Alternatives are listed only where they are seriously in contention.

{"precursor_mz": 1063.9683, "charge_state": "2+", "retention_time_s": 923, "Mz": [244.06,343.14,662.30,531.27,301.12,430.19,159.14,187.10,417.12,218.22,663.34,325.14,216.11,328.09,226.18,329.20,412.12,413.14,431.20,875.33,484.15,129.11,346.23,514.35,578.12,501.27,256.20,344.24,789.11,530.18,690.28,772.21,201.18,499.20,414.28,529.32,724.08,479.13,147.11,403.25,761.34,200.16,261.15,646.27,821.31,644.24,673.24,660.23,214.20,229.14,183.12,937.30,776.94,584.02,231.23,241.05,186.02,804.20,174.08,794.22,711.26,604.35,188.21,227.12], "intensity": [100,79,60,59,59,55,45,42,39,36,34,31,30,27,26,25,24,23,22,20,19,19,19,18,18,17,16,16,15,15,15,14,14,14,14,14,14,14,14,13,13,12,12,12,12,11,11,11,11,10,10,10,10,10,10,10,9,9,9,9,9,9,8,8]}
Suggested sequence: SVNEVM(+15.99)EWM(+15.99)NNVMNAQAK
P(correct): 0.95
Lower-ranked matches: SVNEVMEW(+15.99)M(+15.99)NNVMNAQAK, probability 0.05
The site of the modification is ambiguous.
Theoretical neutral mass: 2125.9231 Da
Intensity explained: 40%
Peak annotations for the first candidate:
ion	m/z
y(1)	147.11
y(2)	218.22
y(3)	346.23
y(4)	417.12
y(5)	531.27
y(6)	662.30
y(7)	761.34
y(8)	875.33
b(2)	187.10
b(3)	301.12
b(4)	430.19
b(5)	529.32
y(1)-H2O	129.11
y(2)-H2O	200.16
b(4)-H2O	412.12
a(5)	501.27
b(4) M+1	431.20
y(6) M+1	663.34

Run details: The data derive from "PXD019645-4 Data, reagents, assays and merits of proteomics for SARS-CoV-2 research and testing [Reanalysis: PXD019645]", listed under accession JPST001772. Peptides were generated by digestion with trypsin. Note that the instrument was Orbitrap Fusion Lumos. The fragment scans are low resolution (about ±0.5 m/z).